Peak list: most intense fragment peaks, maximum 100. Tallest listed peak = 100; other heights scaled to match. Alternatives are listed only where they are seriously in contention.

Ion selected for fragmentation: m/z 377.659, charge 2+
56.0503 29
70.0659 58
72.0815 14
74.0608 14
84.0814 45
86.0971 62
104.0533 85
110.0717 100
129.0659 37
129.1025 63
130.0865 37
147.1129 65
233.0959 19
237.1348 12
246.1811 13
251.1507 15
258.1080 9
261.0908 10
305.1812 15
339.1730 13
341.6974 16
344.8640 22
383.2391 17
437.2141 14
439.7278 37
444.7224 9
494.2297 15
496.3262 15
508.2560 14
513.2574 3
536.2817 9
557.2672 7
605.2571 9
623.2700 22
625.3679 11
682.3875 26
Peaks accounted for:
m/z 494.2297: y5+
m/z 623.2700: y6+ +E
m/z 261.0908: b2+ +ME
m/z 605.2571: y6-H2O+
m/z 233.0959: a2+
m/z 72.0815: imm(V)
m/z 104.0533: imm(M)
Best candidate: MESMVSA
How sure: highly likely, 90%
Runners-up: none found
Modifications: none | Calculated mass: 753.3037 Da | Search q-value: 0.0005 | Protein: Isoform 3 of Alpha-ketoglutarate-dependent dioxygenase FTO (Fto, Q8BGW1-3) | Protein positions: 407-413 | Observed mass: 753.303 Da | Order not shown by the fragments: S3-A7

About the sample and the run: The sample originates from Mus musculus. The sample: material: nuclear extract; extract: GFP-trap immunoprecipitate. The digesting enzyme was trypsin. Tandem mass spectra were obtained on Q Exactive HF-X by means of HCD fragmentation.